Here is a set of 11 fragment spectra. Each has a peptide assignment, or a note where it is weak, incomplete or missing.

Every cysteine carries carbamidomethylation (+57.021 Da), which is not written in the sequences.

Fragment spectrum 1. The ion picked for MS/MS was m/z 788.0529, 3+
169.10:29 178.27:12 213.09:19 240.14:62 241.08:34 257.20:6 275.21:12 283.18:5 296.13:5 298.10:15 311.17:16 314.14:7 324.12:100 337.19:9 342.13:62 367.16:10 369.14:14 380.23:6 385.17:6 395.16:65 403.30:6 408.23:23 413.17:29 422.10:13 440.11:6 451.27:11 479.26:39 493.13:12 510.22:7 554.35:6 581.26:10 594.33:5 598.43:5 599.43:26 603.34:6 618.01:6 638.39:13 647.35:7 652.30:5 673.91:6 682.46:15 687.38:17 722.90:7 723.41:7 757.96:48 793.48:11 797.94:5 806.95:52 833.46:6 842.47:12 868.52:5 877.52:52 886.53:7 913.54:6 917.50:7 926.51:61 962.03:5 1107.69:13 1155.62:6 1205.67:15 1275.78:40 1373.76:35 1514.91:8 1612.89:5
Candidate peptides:
1. (ac)-S(ph)ETAPAAPAAPAPAEKT(ph)PVKKK (95%)
Elemental formula: C98H166N26O37P2 | Mass error: -0.6 ppm
What each peak is: b3-H3PO4 = 342.13, int(APA) = 240.14, y18^2 = 926.51, y15^2 = 806.95, y18-H3PO4^2 = 877.52, y15-H3PO4^2 = 757.96, y12-H3PO4 = 1275.78, int(PAAPAA) = 479.26, y12 = 1373.76, b2-H3PO4 = 241.08, b4-H3PO4 = 413.17, int(AP) = 169.10, y5 = 599.43, int(PAAPA) = 408.23, y12^2 = 687.38, int(APAA) = 311.17, y10 = 1205.67, y6-H3PO4 = 682.46, y12-H3PO4^2 = 638.39, y10-H3PO4 = 1107.69, b3-H2O = 422.10, y16^2 = 842.47, y2 = 275.21, b4-H2O = 493.13, y16-H3PO4^2 = 793.48, b6-H3PO4 = 581.26, int(PAAP) = 337.19, y15-H3PO4 = 1514.91, y18-H2O^2 = 917.50, y13^2 M+1 = 723.41, b5-H3PO4 = 510.22, y13^2 = 722.90, y3 = 403.30, y2-H2O = 257.20, y16-H2O^2 = 833.46, y10^2 = 603.34, y13-H3PO4^2 = 673.91, b3 = 440.11, y10-H3PO4^2 = 554.35, y19^2 = 962.03, y10-H2O^2 = 594.33, y15-H2O^2 = 797.94, b7-H3PO4 = 652.30, y15 = 1612.89

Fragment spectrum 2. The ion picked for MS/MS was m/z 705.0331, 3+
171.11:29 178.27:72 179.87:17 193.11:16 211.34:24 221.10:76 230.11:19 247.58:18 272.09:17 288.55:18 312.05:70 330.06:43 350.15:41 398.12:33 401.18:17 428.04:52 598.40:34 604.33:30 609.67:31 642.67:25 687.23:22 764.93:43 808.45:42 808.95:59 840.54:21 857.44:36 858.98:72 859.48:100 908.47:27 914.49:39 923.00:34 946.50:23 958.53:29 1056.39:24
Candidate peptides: not identified

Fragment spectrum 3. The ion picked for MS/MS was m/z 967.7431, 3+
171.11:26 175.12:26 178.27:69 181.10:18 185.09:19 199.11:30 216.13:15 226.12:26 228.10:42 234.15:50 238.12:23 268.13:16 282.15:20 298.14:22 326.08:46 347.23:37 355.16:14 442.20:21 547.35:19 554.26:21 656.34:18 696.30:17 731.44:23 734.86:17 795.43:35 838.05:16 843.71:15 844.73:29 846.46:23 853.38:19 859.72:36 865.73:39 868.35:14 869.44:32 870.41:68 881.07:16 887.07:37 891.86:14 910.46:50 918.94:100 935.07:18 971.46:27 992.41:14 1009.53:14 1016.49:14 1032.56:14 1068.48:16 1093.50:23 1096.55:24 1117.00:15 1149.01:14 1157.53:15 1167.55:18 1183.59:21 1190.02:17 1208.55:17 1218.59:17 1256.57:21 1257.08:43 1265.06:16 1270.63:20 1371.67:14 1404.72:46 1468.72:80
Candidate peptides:
1. SGT(ph)PTQDEM(ox)M(ox)DKPTSSSVDTM(ox)SLLSK (70%)
2. S(ph)GTPTQDEM(ox)M(ox)DKPTSSSVDTM(ox)SLLSK (25%)
What each peak is (best match): y14 = 1468.72, y8 = 910.46, y2 = 234.15, b3 = 326.08, y14-CH4SO = 1404.72, b3-H3PO4 = 228.10, y3 = 347.23, y7 = 795.43, y10 = 1096.55, y7-CH4SO = 731.44, y8-CH4SO = 846.46, b6-H3PO4 = 554.26, y11 = 1183.59, int(PTQD) = 442.20, y12 = 1270.63, y5 = 547.35, y14^2 = 734.86, y2-H2O = 216.13, y13 = 1371.67, y10-CH4SO = 1032.56, y9 = 1009.53

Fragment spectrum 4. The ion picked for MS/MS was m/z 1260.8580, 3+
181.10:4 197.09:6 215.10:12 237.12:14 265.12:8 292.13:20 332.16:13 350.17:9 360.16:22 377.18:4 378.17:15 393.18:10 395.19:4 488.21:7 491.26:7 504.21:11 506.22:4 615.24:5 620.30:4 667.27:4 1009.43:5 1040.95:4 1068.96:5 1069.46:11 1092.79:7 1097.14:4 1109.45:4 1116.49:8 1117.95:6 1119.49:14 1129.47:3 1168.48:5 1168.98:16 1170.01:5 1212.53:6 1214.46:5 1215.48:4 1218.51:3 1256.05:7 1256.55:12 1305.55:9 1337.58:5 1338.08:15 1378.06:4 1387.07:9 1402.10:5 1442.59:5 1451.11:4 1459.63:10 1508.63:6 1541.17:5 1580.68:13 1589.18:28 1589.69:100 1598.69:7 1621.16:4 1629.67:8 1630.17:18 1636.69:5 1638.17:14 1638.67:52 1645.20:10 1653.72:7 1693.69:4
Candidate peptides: no confident match

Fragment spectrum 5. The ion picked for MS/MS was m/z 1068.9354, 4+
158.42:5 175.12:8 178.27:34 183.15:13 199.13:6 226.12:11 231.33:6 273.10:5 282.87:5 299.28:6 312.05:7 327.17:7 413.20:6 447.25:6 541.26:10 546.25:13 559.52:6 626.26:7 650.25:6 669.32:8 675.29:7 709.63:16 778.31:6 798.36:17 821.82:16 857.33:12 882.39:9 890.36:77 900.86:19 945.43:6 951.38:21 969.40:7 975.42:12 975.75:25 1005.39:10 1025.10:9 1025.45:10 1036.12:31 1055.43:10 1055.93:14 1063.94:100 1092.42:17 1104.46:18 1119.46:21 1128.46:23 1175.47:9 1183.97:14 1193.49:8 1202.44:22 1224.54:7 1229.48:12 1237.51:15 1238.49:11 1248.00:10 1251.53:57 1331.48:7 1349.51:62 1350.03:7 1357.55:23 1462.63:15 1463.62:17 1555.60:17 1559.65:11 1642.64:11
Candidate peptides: unidentified

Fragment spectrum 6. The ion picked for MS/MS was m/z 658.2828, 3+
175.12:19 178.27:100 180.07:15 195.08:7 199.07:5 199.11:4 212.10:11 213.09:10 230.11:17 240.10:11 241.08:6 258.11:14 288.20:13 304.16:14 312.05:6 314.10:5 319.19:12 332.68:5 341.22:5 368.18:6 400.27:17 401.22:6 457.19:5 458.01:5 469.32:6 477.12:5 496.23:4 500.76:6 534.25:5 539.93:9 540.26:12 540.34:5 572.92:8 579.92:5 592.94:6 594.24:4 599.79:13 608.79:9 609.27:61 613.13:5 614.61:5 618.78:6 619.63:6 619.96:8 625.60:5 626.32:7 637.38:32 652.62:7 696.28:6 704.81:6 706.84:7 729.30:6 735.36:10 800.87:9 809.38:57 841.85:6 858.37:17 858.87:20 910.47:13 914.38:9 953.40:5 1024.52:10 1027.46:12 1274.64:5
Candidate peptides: unassigned

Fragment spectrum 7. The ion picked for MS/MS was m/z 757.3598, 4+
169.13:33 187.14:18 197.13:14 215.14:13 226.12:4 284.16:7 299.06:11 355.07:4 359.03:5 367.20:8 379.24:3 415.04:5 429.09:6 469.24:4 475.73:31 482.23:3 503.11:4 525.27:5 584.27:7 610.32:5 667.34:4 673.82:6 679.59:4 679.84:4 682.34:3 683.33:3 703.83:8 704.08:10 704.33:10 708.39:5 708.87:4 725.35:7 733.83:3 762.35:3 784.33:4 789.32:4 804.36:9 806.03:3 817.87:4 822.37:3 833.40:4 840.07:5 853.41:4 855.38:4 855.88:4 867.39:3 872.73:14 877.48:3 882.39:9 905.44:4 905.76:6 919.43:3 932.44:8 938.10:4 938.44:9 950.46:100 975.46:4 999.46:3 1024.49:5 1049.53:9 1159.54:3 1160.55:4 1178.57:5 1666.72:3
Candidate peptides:
1. LTPVSLSNS(ph)PIKGADCQEVPQDKDGYK (75%)
2. LTPVSLS(ph)NSPIKGADCQEVPQDKDGYK (20%)
What each peak is (best match): y8 = 950.46, y8^2 = 475.73, a2 = 187.14, b2-H2O = 197.13, y23^3 = 872.73, b2 = 215.14, y25^4 M+2 = 704.33, y25^4 M+1 = 704.08, y9 = 1049.53, y25^3 M+1 = 938.44, y8-H2O = 932.44, y3 = 367.20, y25^4 = 703.83, int(PVS) = 284.16, int(PQDKD) = 584.27, y6 = 725.35, y5 = 610.32, y18^2 = 1024.49, y10 = 1178.57, y9^2 = 525.27, y25^3 = 938.10, y7 = 853.41, y15^2 M+1 = 855.88, int(PQDK) = 469.24, y14-H2O^2 = 817.87, y15^2 = 855.38, int(PQ) = 226.12, y21^3 = 806.03, y4 = 482.23, y16^2 = 919.43, y18^3 = 683.33, y21-H3PO4^2 = 1159.54, y12^2 = 733.83

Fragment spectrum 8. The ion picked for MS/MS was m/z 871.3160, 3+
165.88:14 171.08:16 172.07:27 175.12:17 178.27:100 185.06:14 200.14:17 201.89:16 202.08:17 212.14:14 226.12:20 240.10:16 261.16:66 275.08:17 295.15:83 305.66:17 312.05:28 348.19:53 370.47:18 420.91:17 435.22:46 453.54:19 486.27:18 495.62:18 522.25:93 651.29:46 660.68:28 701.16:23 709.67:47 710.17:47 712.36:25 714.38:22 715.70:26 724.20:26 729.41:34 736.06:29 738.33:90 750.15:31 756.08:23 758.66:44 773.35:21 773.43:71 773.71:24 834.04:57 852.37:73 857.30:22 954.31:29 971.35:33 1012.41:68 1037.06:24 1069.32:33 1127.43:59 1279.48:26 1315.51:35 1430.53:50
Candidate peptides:
1. GGGAGGNSDS(ph)DNLDSTDCNSESSSGGK (50%)
2. GGGAGGNS(ph)DSDNLDSTDCNSESSSGGK (50%)
What each peak is (best match): y6 = 522.25, y8 = 738.33, y9 = 852.37, y10 = 1012.41, y3 = 261.16, y11 = 1127.43, y4 = 348.19, y14 = 1430.53, y7 = 651.29, y5 = 435.22, y13 = 1315.51, b12-H3PO4 = 971.35, b12 = 1069.32, b3 = 172.07, b11-H3PO4 = 857.30, int(CN) = 275.08, int(NS) = 202.08

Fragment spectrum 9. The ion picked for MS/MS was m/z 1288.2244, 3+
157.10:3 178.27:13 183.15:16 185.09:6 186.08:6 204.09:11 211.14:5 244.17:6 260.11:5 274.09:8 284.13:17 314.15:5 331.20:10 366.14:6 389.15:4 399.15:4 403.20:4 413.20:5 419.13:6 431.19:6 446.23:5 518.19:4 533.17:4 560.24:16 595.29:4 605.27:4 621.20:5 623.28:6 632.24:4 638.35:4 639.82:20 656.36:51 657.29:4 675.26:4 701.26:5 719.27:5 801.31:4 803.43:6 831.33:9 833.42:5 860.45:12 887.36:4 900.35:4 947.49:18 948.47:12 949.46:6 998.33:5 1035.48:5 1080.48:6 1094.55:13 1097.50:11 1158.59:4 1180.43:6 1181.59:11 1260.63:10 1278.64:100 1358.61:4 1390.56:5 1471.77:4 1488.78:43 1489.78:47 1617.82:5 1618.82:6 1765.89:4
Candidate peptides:
1. VCEENSVS(ph)PIGCNSSDPADFEPIPSFSGFPLDSPK (85%)
2. VCEENSVSPIGCNSS(ph)DPADFEPIPSFSGFPLDSPK (5%)
3. VCEENSVSPIGCNS(ph)SDPADFEPIPSFSGFPLDSPK (5%)
Elemental formula: C164H245N40O62PS2 | Mass error: +2.2 ppm
What each peak is (best match): y12 = 1278.64, y6 = 656.36, y14 M+1 = 1489.78, y14 = 1488.78, y12^2 = 639.82, y9 = 947.49, int(DPA) = 284.13, int(PI-CO) = 183.15, int(PADFE) = 560.24, y10 = 1094.55, y8 = 860.45, b10-H3PO4 = 1097.50, y11 = 1181.59, y3 = 331.20, y12-H2O = 1260.63, int(PSFSGF) = 623.28, int(PS) = 185.09, y7 = 803.43, y15 M+1 = 1618.82, int(CEE) = 419.13, y2 = 244.17, int(PADF) = 431.19, b6-H2O = 701.26, b2 = 260.11, b6 = 719.27, int(PI) = 211.14, y15 = 1617.82, int(PLDS) = 413.20, y4 = 446.23, y6-H2O = 638.35, b5 = 632.24, b4 = 518.19, b3 = 389.15, int(CEEN) = 533.17, b8-H3PO4 = 887.36, int(PADFEP) = 657.29, b7-NH3 = 801.31, int(DPAD) = 399.15, y3-H2O^2 = 157.10

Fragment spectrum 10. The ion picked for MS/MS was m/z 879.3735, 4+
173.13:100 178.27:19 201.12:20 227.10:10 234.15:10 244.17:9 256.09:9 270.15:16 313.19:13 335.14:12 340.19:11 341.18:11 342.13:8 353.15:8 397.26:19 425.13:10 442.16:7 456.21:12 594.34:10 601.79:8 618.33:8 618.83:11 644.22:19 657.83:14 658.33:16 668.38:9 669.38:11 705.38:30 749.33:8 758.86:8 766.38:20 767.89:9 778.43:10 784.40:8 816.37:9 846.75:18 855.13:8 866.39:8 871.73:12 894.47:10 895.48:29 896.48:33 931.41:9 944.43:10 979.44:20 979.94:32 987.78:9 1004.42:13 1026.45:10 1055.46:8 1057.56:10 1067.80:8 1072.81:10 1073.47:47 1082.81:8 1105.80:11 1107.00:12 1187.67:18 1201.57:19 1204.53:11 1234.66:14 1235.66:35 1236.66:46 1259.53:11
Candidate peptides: none found

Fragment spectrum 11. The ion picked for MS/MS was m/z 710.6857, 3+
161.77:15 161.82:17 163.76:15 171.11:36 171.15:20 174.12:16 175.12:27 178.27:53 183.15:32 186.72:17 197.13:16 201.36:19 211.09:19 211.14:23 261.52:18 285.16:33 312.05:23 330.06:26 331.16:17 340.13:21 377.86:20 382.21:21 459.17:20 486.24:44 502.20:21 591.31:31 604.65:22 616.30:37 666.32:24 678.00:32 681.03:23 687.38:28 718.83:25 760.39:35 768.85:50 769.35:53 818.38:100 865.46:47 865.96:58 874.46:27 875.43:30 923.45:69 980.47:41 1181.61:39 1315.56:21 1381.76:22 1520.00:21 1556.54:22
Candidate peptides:
1. AVNPLVTSS(ph)PIHM(ox)SPLQSR (75%)
2. AVNPLVTS(ph)SPIHM(ox)SPLQSR (15%)
3. AVNPLVT(ph)SSPIHM(ox)SPLQSR (10%)
What each peak is (best match): y14^2 = 818.38, y16^2 = 923.45, y13^2 M+1 = 769.35, y13^2 = 768.85, y8^2 = 486.24, y17^2 = 980.47, y10 = 1181.61, b2 = 171.11, b3 = 285.16, int(PL-CO) = 183.15, y10^2 = 591.31, y6 = 687.38, y1 = 175.12, y16-H3PO4^2 = 874.46, int(PL) = 211.14, b4 = 382.21

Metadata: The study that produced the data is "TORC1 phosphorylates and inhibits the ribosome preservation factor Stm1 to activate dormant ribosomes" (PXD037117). The study covers Saccharomyces cerevisiae and Homo sapiens. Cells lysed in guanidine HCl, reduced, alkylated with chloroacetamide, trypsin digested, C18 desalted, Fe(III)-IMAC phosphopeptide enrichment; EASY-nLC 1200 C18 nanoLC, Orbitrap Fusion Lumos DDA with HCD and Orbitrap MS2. The instrument used was Orbitrap Fusion Lumos.